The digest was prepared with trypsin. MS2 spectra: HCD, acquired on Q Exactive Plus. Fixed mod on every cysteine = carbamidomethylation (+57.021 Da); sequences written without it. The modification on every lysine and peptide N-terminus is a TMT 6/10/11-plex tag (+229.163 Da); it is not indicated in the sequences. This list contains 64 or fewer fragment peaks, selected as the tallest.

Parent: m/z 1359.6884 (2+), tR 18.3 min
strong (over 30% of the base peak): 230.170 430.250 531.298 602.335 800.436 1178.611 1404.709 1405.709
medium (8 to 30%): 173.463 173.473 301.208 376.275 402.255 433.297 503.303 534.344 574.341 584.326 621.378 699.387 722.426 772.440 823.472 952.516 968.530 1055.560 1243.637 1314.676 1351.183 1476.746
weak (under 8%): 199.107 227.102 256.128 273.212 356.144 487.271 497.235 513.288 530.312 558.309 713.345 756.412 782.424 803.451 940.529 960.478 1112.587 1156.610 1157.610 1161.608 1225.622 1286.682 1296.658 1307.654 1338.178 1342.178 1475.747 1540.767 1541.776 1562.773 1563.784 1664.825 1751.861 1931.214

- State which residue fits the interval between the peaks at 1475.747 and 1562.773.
  The peaks are 87.026 apart, matching serine (S) with residue mass 87.032.

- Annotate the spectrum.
  b4 602.335; b3 531.298; y9 1178.611; tag ion 230.170; b6 800.436; b2 430.250; y11+i 1405.709; y11 1404.709; a4 574.341; y2 433.297; y5 722.426; y6 823.472; y4 621.378; b1 301.208; a3 503.303; a6 772.440; y3 534.344; y1 376.275; b12 1314.676; y7 952.516; b8 968.530; b4-H2O 584.326; precursor-NH3^2 1351.183; b5 699.387; a2 402.255; b9 1055.560; b11 1243.637; y12+i 1476.746; b6-H2O 782.424; int(PE) 227.102; y12 1475.747; y13+i 1563.784; b3-H2O 513.288; b12-H2O 1296.658; b11-H2O 1225.622; a1 273.212; y10 1307.654; b14+i 1541.776; y13 1562.773; a8 940.529; a12 1286.682; int(PT) 199.107; b10+i 1157.610; b10 1156.610; int(EPE) 356.144; b14 1540.767; int(PAS) 256.128

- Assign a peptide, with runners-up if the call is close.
  AETAPTPASTSAPEPEETTSTGK
Certainty: confident
Also possible: none found

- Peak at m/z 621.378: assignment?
  The peak at m/z 621.378 is the ion y4, which here means the last 4 residues (STGK), charge 1+.

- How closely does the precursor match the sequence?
  By calculation the m/z is 1359.6897, which means an error of -1.0 ppm.

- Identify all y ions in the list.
  y1, y2, y3, y4, y5, y6, y7, y9, y10, y11, y12 and y13.

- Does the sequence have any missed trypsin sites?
  It has none.